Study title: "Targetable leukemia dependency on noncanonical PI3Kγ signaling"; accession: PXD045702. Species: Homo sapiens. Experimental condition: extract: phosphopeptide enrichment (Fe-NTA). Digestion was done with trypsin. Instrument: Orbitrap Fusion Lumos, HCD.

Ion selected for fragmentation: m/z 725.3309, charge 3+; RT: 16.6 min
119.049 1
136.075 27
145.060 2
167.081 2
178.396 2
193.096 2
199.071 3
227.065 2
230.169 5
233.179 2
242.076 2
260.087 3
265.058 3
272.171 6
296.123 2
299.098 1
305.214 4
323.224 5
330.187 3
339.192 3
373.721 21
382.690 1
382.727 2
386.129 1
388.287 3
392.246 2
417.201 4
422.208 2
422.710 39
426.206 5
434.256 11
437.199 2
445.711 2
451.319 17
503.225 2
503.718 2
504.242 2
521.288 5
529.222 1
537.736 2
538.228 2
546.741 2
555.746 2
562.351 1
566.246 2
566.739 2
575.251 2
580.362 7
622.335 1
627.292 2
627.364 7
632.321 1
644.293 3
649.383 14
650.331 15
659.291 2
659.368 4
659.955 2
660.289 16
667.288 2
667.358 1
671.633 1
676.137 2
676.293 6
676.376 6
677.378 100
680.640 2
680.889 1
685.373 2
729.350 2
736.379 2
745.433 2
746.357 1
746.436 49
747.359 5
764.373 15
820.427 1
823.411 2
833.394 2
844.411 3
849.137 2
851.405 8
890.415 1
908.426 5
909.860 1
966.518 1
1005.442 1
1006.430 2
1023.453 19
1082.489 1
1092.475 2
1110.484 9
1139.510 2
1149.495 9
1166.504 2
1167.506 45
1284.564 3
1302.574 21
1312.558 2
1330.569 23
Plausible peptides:
1. (tmtpro)-ESENSGDSGYPS(ph)EK(tmtpro), confident, 99%
Molecular formula: C75[13C]14H139N18[15N]4O38P
Calculated mass: 2172.9709 Da
Intensity explained: 62%
Bond coverage: 13 of 13
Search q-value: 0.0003
Source protein: Eukaryotic elongation factor 2 kinase (EEF2K, O00418)
Observed mass: 2172.971 Da
Order not fixed by the main ion series: none
Interpreted peaks:
m/z 451.319: y1
m/z 580.362: y2
m/z 747.359: y3
m/z 844.411: y4
m/z 422.710: y4++
m/z 504.242: y5++
m/z 434.256: b1
m/z 521.288: b2
m/z 650.331: b3
m/z 764.373: b4
m/z 851.405: b5
m/z 908.426: b6
m/z 1023.453: b7
m/z 1110.484: b8
m/z 1167.506: b9
m/z 1330.569: b10
m/z 562.351: y2-H2O
m/z 649.383: y3-H3PO4
m/z 729.350: y3-H2O
m/z 746.436: y4-H3PO4
m/z 373.721: y4-H3PO4++
m/z 966.518: y6-H3PO4
m/z 632.321: b3-H2O
m/z 746.357: b4-H2O
m/z 833.394: b5-H2O
m/z 890.415: b6-H2O
m/z 1005.442: b7-H2O
m/z 1006.430: b7-NH3
m/z 1092.475: b8-H2O
m/z 1149.495: b9-H2O
m/z 1312.558: b10-H2O
m/z 622.335: a3
m/z 736.379: a4
m/z 823.411: a5
m/z 1082.489: a8
m/z 1139.510: a9
m/z 1302.574: a10
m/z 145.060: internal SG
m/z 242.076: internal SGD-H2O
m/z 260.087: internal SGD
m/z 265.058: internal PS(ph)
m/z 136.075: immonium Y
m/z 305.214: whole tag